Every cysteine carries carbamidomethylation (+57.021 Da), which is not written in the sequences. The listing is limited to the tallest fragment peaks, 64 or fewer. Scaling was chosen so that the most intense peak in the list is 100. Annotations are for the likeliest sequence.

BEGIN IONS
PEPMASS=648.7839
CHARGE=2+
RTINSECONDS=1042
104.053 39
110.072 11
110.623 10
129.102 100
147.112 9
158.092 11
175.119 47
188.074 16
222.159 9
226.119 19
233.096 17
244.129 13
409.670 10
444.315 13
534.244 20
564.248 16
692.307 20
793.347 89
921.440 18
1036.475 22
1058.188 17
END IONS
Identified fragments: 175.119 y1 +R; 564.248 y4 +EME; 692.307 y5 +Q; 793.347 y6 +T; 921.440 y7 +K; 1036.475 y8 +D; 158.092 y1-NH3; 233.096 a2; 244.129 internal DK; 104.053 imm(M)
Peptide matches:
- MEDKTQEMER (secure)
Modifications: none
Molecular formula: C50H85N15O21S2
Precursor error: +3.6 ppm
Intensity explained: 55%
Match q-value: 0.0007
Measured neutral mass: 1295.553 Da
Stretches of unproven order: M1-E2, E7-E9

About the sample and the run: Sample details: material: cell pellet. enzyme=trypsin. For these measurements the instrument was Q Exactive.